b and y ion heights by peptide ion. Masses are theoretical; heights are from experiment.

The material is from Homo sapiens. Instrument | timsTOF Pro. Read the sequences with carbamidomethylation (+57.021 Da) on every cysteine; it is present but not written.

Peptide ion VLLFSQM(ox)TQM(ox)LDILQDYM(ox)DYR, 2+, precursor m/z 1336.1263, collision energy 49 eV
(326.244,58) b3
(338.182,56) y2
(453.209,30) y3
(473.312,100) b4
(560.344,39) b5
(600.245,61) y4
(688.403,29) b6
(763.308,12) y5
(835.438,32) b7
(878.335,74) y6
(1006.393,27) y7
(1064.545,11) b9
(1119.478,26) y8
(1232.562,39) y9
(1324.664,40) b11
(1347.589,70) y10
(1552.775,31) b13

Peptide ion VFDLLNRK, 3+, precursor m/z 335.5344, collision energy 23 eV
(247.144,18) b2
(303.214,33) y2
(322.216,79) y5++
(362.171,28) b3
(417.257,63) y3
(530.341,100) y4
(643.425,74) y5
(758.452,55) y6

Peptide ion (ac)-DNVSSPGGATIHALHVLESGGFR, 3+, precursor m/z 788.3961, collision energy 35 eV
(272.088,67) b2
(322.187,25) y2
(371.156,31) b3
(379.209,12) y3
(436.230,23) y4
(458.188,26) b4
(523.262,19) y5
(545.220,13) b5
(652.305,12) y6
(661.852,29) y12++
(718.394,16) y13++
(750.365,68) b15++
(765.389,10) y7
(799.900,16) b16++
(804.436,23) y15++
(832.947,18) y16++
(856.442,28) b17++
(861.458,17) y17++
(864.457,14) y8
(909.984,73) y18++
(953.500,30) y19++
(997.016,100) y20++
(1001.516,3) y9
(1046.550,22) y21++
(1114.600,3) y10
(1185.637,15) y11
(1322.696,16) y12

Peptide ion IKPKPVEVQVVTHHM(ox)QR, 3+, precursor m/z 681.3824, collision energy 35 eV
(413.193,73) y6++
(450.213,89) y3
(512.261,73) y8++
(587.272,52) y4
(625.825,61) y10++
(724.331,57) y5
(788.407,99) y13++
(825.378,67) y6
(852.454,88) y14++
(900.981,100) y15++
(924.447,25) y7
(1019.625,43) b9
(1023.515,43) y8
(1151.574,30) y9

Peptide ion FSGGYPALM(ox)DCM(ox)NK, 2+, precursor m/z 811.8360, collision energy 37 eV
(235.108,37) b2
(292.129,77) b3
(349.151,44) b4
(512.214,93) b5
(568.222,36) y4
(609.267,20) b6
(680.304,62) b7
(683.249,48) y5
(793.388,51) b8
(830.284,37) y6
(943.368,46) y7
(1014.405,100) y8
(1055.450,36) b10
(1111.458,89) y9
(1274.521,48) y10
(1331.543,17) y11
(1362.516,38) b12
(1388.564,36) y12
(1475.596,9) y13

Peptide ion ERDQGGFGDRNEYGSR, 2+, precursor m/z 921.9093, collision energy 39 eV
(401.178,38) b3
(482.236,98) y4
(529.237,59) b4
(611.278,100) y5
(725.321,36) y6
(790.348,92) b7
(881.422,81) y7
(962.396,33) b9
(1053.471,63) y9
(1118.497,35) b10
(1442.641,21) y13
(1557.668,59) y14

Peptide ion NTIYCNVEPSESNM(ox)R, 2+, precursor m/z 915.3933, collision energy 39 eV
(322.154,100) y2
(329.182,23) b3
(436.197,79) y3
(492.245,87) b4
(523.229,67) y4
(652.276,38) b5
(739.304,29) y6
(766.319,28) b6
(836.357,92) y7
(865.387,40) b7
(965.399,39) y8
(994.430,23) b8
(1064.468,40) y9
(1178.515,26) b10
(1307.557,38) b11
(1338.541,10) y11
(1501.605,22) y12

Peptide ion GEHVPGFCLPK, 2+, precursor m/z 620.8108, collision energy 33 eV
(324.130,50) b3
(357.250,55) y3
(423.199,40) b4
(517.280,73) y4
(577.273,11) b6
(721.370,39) y6
(818.423,100) y7
(884.372,27) b8
(917.491,24) y8
(997.456,9) b9
(1054.550,9) y9

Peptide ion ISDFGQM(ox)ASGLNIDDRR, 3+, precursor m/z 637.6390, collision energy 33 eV
(316.150,67) b3
(331.220,14) y2
(446.247,26) y3
(451.246,38) y7++
(463.219,29) b4
(520.240,33) b5
(523.273,52) y9++
(558.791,56) y10++
(561.274,38) y4
(632.309,48) y11++
(648.299,14) b6
(674.358,34) y5
(696.338,38) y12++
(724.849,98) y13++
(788.401,39) y6
(795.334,6) b7
(798.383,31) y14++
(855.897,33) y15++
(868.899,24) b16++
(899.413,100) y16++
(1010.425,29) b10

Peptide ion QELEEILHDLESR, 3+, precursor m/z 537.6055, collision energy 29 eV
(262.151,36) y2
(378.685,66) y6++
(391.194,40) y3
(435.227,56) y7++
(491.769,42) y8++
(500.235,59) b4
(504.278,66) y4
(556.291,80) y9++
(619.305,20) y5
(620.812,50) y10++
(629.278,61) b5
(677.354,86) y11++
(718.849,38) b12++
(741.875,73) y12++
(742.362,61) b6
(756.363,12) y6
(869.448,100) y7
(982.532,10) y8
(1111.574,31) y9

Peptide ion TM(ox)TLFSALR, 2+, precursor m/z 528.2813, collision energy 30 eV
(249.090,14) b2
(350.138,13) b3
(359.240,6) y3
(446.272,30) y4
(463.222,4) b4
(593.341,100) y5
(706.425,26) y6
(768.360,9) b7
(807.472,53) y7
(954.508,10) y8

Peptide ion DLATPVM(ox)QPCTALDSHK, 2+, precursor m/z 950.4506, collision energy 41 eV
(284.172,80) y2
(300.155,80) b3
(371.204,89) y3
(401.203,63) b4
(486.231,100) y4
(498.256,69) b5
(597.324,52) b6
(599.315,26) y5
(670.352,65) y6
(744.360,56) b7
(969.471,42) b9
(1028.483,32) y9
(1156.542,14) y10
(1303.577,12) y11
(1499.698,15) y13

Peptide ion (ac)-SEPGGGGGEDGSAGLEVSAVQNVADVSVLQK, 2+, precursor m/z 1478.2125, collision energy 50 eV
(259.092,16) b2
(388.255,100) y3
(487.324,15) y4
(574.356,85) y5
(673.424,57) y6
(770.295,57) b9
(788.451,53) y7
(859.488,34) y8
(885.322,91) b10
(942.344,84) b11
(1072.600,15) y10
(1200.658,21) y11
(1299.727,82) y12